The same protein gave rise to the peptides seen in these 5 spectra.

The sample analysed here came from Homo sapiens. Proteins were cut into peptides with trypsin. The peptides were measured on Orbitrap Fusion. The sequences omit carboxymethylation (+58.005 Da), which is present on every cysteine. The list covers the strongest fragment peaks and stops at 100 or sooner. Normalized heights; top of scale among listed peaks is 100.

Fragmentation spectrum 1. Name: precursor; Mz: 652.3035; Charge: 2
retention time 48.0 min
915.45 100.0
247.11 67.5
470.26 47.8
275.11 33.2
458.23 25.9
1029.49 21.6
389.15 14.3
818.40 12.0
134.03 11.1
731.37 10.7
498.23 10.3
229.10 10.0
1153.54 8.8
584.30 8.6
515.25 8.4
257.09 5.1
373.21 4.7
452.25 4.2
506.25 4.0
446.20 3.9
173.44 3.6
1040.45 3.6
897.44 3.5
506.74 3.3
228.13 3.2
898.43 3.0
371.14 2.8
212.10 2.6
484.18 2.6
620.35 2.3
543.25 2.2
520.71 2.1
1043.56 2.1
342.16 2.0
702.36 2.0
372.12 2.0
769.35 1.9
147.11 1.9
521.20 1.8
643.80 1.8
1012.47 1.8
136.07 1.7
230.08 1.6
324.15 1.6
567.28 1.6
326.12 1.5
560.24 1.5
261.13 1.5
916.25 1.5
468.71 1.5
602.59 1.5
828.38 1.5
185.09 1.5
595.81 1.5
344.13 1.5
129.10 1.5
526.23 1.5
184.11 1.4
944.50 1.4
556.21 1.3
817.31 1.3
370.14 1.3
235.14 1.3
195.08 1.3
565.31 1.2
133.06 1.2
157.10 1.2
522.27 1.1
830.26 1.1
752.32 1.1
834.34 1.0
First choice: CLNPSFNPPEK, probability 99%
Labelled peaks:
m/z 129.10: y(1)-18
m/z 134.03: a(1)
m/z 147.11: y(1)
m/z 157.10: int. PS-28
m/z 184.11: int. NP-28
m/z 185.09: int. PS
m/z 212.10: int. NP
m/z 228.13: int. LN
m/z 247.11: a(2)
m/z 257.09: b(2)-18
m/z 275.11: b(2)
m/z 324.15: int. PPE
m/z 371.14: b(3)-18
m/z 372.12: b(3)-17
m/z 373.21: y(3)
m/z 389.15: b(3)
m/z 446.20: int. NPSF
m/z 452.25: y(4)-18
m/z 458.23: y(8)^2
m/z 470.26: y(4)
m/z 506.25: y(9)-18^2
m/z 506.74: y(9)-17^2
m/z 515.25: y(9)^2
m/z 543.25: int. PSFNP
m/z 556.21: b(5)-17
m/z 567.28: y(5)-17
m/z 584.30: y(5)
m/z 731.37: y(6)
m/z 817.31: b(7)-17
m/z 818.40: y(7)
m/z 834.34: b(7)
m/z 897.44: y(8)-18
m/z 898.43: y(8)-17
m/z 915.45: y(8)
m/z 1012.47: y(9)-17
m/z 1029.49: y(9)

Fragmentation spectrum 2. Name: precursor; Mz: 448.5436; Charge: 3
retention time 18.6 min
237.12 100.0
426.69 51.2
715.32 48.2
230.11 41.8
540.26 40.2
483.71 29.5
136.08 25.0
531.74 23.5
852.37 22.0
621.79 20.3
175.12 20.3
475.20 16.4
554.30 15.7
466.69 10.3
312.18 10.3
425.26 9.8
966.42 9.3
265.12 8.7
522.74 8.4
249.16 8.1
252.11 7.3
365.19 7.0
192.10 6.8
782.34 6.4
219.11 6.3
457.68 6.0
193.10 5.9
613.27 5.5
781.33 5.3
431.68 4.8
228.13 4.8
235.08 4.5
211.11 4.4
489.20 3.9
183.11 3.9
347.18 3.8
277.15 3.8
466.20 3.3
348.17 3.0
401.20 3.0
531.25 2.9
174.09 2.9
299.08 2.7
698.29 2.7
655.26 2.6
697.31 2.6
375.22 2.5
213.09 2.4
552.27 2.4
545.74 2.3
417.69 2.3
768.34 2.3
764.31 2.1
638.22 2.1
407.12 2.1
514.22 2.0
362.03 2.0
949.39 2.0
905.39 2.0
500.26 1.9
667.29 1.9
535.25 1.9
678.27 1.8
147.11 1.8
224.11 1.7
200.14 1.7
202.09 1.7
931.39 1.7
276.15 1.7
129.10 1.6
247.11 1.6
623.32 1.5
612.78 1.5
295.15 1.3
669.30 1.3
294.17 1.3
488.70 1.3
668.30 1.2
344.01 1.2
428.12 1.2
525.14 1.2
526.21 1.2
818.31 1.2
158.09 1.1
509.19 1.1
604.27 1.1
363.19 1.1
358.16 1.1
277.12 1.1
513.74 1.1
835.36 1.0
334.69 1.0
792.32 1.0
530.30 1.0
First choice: TYLNHCELHR, probability 99%
Labelled peaks:
m/z 136.08: immonium Y
m/z 158.09: y(1)-17
m/z 175.12: y(1)
m/z 200.14: int. LN-28
m/z 224.11: int. NH-28
m/z 228.13: int. LN
m/z 237.12: a(2)
m/z 247.11: b(2)-18
m/z 249.16: int. YL-28
m/z 252.11: int. NH
m/z 265.12: b(2)
m/z 277.15: int. YL
m/z 294.17: y(2)-18
m/z 295.15: y(2)-17
m/z 299.08: int. HC
m/z 312.18: y(2)
m/z 358.16: y(5)^2
m/z 365.19: int. LNH
m/z 417.69: y(6)-18^2
m/z 425.26: y(3)
m/z 426.69: y(6)^2
m/z 428.12: int. HCE
m/z 475.20: y(7)-17^2
m/z 483.71: y(7)^2
m/z 526.21: int. LNHC
m/z 531.25: y(8)-18^2
m/z 531.74: y(8)-17^2
m/z 540.26: y(8)^2
m/z 554.30: y(4)
m/z 612.78: y(9)-18^2
m/z 613.27: y(9)-17^2
m/z 621.79: y(9)^2
m/z 697.31: y(5)-18
m/z 698.29: y(5)-17
m/z 715.32: y(5)
m/z 852.37: y(6)
m/z 949.39: y(7)-17
m/z 966.42: y(7)

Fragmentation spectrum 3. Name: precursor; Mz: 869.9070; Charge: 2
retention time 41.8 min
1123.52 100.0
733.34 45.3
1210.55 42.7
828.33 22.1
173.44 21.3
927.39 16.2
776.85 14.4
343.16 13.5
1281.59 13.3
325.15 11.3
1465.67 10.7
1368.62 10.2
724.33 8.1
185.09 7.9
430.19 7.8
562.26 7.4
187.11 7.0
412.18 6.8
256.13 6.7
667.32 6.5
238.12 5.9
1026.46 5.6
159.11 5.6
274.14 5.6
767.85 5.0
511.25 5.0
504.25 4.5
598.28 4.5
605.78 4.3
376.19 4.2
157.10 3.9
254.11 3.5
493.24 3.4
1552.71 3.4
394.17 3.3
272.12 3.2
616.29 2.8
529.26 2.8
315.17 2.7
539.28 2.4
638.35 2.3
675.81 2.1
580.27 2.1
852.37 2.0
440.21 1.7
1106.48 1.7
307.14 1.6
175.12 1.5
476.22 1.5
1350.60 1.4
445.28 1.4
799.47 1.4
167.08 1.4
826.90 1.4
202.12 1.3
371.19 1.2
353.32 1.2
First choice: SVSPSASPVVCYQSNR, probability 99%
Labelled peaks:
m/z 157.10: int. SP-28
m/z 159.11: a(2)
m/z 167.08: int. SP-18
m/z 175.12: y(1)
m/z 185.09: int. SP
m/z 187.11: b(2)
m/z 254.11: int. SPS-18
m/z 256.13: b(3)-18
m/z 272.12: int. SPS
m/z 274.14: b(3)
m/z 343.16: int. SPSA
m/z 371.19: b(4)
m/z 376.19: y(3)
m/z 440.21: b(5)-18
m/z 504.25: y(4)
m/z 511.25: b(6)-18
m/z 529.26: b(6)
m/z 539.28: int. PSASPV
m/z 562.26: y(9)^2
m/z 598.28: b(7)-18
m/z 605.78: y(10)^2
m/z 616.29: b(7)
m/z 667.32: y(5)
m/z 675.81: y(12)-18^2
m/z 724.33: y(13)-18^2
m/z 733.34: y(13)^2
m/z 767.85: y(14)-18^2
m/z 776.85: y(14)^2
m/z 828.33: y(6)
m/z 927.39: y(7)
m/z 1026.46: y(8)
m/z 1106.48: y(9)-17
m/z 1123.52: y(9)
m/z 1210.55: y(10)
m/z 1281.59: y(11)
m/z 1350.60: y(12)-18
m/z 1368.62: y(12)
m/z 1465.67: y(13)
m/z 1552.71: y(14)

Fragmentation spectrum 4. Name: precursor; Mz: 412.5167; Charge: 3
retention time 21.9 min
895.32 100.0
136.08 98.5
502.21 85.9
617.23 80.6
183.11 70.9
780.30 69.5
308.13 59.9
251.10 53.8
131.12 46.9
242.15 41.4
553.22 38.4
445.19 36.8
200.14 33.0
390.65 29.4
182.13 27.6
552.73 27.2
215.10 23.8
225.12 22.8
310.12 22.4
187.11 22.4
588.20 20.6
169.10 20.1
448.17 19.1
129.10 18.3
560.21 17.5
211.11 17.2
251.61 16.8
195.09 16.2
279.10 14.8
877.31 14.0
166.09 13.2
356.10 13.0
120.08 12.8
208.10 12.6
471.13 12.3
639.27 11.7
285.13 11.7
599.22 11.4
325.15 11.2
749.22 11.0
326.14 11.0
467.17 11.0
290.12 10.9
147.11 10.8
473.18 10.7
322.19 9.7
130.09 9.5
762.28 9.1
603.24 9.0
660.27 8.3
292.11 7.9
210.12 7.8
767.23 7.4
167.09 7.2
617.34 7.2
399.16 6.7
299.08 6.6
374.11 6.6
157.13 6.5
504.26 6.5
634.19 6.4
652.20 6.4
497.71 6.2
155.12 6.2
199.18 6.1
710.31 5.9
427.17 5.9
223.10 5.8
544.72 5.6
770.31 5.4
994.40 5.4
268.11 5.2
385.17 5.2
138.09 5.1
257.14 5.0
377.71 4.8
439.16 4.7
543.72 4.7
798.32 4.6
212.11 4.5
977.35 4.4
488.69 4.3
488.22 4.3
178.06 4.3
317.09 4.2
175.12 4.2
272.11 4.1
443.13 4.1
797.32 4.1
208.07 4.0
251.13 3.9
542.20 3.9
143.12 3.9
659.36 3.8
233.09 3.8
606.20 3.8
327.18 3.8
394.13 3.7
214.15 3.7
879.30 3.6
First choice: IQVDYDGHCK, probability 99%
Labelled peaks:
m/z 129.10: y(1)-18
m/z 130.09: y(1)-17
m/z 136.08: immonium Y
m/z 147.11: y(1)
m/z 167.09: int. GH-28
m/z 187.11: int. VD-28
m/z 195.09: int. GH
m/z 214.15: a(2)
m/z 215.10: int. VD
m/z 223.10: y(3)^2
m/z 225.12: b(2)-17
m/z 242.15: b(2)
m/z 251.10: int. DY-28
m/z 251.61: y(4)^2
m/z 279.10: int. DY
m/z 290.12: y(2)-18
m/z 299.08: int. HC
m/z 308.13: y(2)
m/z 310.12: int. DGH
m/z 356.10: int. GHC
m/z 390.65: y(6)^2
m/z 394.13: int. DYD
m/z 439.16: y(7)-18^2
m/z 445.19: y(3)
m/z 448.17: y(7)^2
m/z 471.13: int. DGHC
m/z 473.18: int. YDGH
m/z 497.71: y(8)^2
m/z 502.21: y(4)
m/z 552.73: y(9)-18^2
m/z 599.22: y(5)-18
m/z 617.23: y(5)
m/z 762.28: y(6)-18
m/z 780.30: y(6)
m/z 877.31: y(7)-18
m/z 895.32: y(7)
m/z 994.40: y(8)

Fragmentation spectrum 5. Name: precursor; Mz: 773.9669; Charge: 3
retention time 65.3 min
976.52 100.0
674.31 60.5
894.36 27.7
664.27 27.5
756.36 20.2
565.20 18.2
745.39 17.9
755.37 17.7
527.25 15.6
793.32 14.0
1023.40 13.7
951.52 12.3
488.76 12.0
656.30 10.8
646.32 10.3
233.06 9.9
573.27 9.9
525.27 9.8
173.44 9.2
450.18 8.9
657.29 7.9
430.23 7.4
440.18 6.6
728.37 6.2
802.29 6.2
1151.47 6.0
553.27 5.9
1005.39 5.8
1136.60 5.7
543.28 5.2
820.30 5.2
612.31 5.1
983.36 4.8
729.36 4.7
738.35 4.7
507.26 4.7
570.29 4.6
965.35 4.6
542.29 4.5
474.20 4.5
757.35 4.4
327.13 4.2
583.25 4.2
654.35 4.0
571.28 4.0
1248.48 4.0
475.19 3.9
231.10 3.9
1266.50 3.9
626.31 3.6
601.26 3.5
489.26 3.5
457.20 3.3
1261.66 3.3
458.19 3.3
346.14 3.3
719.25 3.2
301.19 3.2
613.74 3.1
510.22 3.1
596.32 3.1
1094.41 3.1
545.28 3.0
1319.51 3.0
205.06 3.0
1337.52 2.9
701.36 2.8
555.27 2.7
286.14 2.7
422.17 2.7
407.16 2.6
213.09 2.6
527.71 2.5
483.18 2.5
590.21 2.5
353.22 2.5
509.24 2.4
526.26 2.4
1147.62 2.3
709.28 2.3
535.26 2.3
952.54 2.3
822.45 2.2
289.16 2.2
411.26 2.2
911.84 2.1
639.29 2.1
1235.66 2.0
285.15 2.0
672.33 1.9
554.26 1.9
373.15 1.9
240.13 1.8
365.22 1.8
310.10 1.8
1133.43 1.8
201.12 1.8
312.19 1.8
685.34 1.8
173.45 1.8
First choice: CALEDETYADGAETEVDCNR, probability 99%
Labelled peaks:
m/z 205.06: a(2)
m/z 233.06: b(2)
m/z 289.16: y(2)
m/z 346.14: b(3)
m/z 407.16: int. YADG
m/z 450.18: y(3)
m/z 475.19: b(4)
m/z 565.20: y(4)
m/z 590.21: b(5)
m/z 664.27: y(5)
m/z 719.25: b(6)
m/z 793.32: y(6)
m/z 802.29: b(7)-18
m/z 820.30: b(7)
m/z 894.36: y(7)
m/z 965.35: b(8)-18
m/z 983.36: b(8)
m/z 1005.39: y(8)-18
m/z 1023.40: y(8)
m/z 1151.47: y(10)
m/z 1248.48: y(11)-18
m/z 1266.50: y(11)
m/z 1319.51: y(12)-18
m/z 1337.52: y(12)

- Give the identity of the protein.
  Follistatin-related protein 1 (FSTL1, Q12841).

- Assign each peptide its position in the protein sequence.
  TYLNHCELHR (72-81), IQVDYDGHCK (90-99), SVSPSASPVVCYQSNR (103-118), CLNPSFNPPEK (221-231), CALEDETYADGAETEVDCNR (233-252).

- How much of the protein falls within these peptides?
  Coverage: 67 of 308 residues, 22%.